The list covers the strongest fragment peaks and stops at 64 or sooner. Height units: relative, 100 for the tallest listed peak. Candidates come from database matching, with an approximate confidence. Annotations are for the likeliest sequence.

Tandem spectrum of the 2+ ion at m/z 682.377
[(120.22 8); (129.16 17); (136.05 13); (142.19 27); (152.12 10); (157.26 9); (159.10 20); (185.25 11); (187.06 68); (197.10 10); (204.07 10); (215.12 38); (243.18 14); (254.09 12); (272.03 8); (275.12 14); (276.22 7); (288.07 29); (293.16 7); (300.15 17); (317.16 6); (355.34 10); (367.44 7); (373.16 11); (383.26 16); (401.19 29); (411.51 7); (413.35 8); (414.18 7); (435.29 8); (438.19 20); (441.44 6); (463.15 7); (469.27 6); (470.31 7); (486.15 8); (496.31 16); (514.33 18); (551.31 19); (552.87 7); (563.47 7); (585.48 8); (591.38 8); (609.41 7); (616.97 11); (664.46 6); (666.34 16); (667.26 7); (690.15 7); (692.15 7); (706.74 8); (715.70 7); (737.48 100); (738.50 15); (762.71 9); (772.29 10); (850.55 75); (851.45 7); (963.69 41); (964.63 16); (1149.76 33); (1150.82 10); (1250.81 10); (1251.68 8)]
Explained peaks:
204.07 y2
275.12 y3
438.19 y4
551.31 y5
666.34 y6
737.48 y7
850.55 y8
963.69 y9
1149.76 y11
1250.81 y12
215.12 b2
272.03 b3
401.19 b4
514.33 b5
129.16 y1-H2O
616.97 y12-H2O^2+
197.10 b2-H2O
254.09 b3-H2O
383.26 b4-H2O
496.31 b5-H2O
609.41 b6-H2O
187.06 a2
373.16 a4
136.05 imm Y
667.26 y6 isotope
738.50 y7 isotope
851.45 y8 isotope
964.63 y9 isotope
1150.82 y11 isotope
1251.68 y12 isotope
Rank 1: LTGELLADIYAGK
ID confidence: firm
PTMs: none
Chemical formula: C62H102N14O20
Theoretical neutral mass: 1362.7395 Da
Cleavages seen: 11 of 12
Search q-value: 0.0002
Precursor neutral mass: 1362.739 Da

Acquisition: Species sampled: Methylorubrum extorquens PA1. Conditions of this sample: strain: PA1; material: bacterial cells. For digestion, trypsin was used. Which instrument and fragmentation? Orbitrap Fusion and HCD. Expect fragment mass errors of up to 0.5 m/z.